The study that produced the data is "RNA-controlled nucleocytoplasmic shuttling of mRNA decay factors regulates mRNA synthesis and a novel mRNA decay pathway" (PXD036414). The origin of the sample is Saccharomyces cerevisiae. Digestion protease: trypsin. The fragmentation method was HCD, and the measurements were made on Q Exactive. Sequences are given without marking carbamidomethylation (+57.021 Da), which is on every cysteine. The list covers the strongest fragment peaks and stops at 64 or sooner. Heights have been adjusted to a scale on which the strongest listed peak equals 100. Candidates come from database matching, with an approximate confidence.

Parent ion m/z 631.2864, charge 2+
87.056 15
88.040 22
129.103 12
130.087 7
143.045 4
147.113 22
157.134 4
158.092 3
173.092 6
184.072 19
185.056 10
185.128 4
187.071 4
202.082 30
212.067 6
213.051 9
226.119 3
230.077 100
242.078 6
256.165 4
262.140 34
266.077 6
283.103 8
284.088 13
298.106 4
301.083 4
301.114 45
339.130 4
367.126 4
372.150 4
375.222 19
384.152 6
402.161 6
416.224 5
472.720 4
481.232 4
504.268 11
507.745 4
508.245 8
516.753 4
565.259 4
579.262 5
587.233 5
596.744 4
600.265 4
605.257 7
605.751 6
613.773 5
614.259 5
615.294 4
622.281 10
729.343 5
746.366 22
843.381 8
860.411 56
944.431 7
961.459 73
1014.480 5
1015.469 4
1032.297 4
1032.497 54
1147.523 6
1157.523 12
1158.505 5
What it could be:
  NDATNNQELDK: 0.99
Molecular formula: C49H80N16O23 | Bonds covered: 9 of 10 | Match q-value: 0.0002 | From protein: m7GpppN-mRNA hydrolase (DCP2, P53550) | Organism: Saccharomyces cerevisiae | Measured neutral mass: 1260.558 Da | Order taken from the database: N6-Q7
Matched peaks:
87.056 15 a1
88.040 22 D immonium
129.103 12 y1-H2O
130.087 7 y1-NH3
143.045 4 unknown
147.113 22 y1
157.134 4 unknown
158.092 3 unknown
173.092 6 internal-AT
184.072 19 unknown
185.056 10 unknown
185.128 4 unknown
187.071 4 internal-DA
202.082 30 a2
212.067 6 b2-H2O
213.051 9 b2-NH3
226.119 3 unknown
230.077 100 b2
242.078 6 unknown
256.165 4 unknown
262.140 34 y2
266.077 6 unknown
283.103 8 b3-H2O
284.088 13 b3-NH3
298.106 4 unknown
301.083 4 unknown
301.114 45 b3
339.130 4 unknown
367.126 4 unknown
372.150 4 internal-NQE
375.222 19 y3
384.152 6 b4-H2O
402.161 6 b4
416.224 5 unknown
472.720 4 y8-NH3++
481.232 4 y8++
504.268 11 y4
507.745 4 y9-H2O++
508.245 8 unknown
516.753 4 y9++
565.259 4 y10-H2O++
579.262 5 unknown
587.233 5 unknown
596.744 4 unknown
600.265 4 unknown
605.257 7 unknown
605.751 6 unknown
613.773 5 unknown
614.259 5 unknown
615.294 4 y5-NH3
622.281 10 precursor-H2O++
729.343 5 y6-NH3
746.366 22 y6
843.381 8 y7-NH3
860.411 56 y7
944.431 7 y8-NH3
961.459 73 y8
1014.480 5 y9-H2O
1015.469 4 y9-NH3
1032.297 4 unknown
1032.497 54 y9
1147.523 6 y10
1157.523 12 unknown
1158.505 5 unknown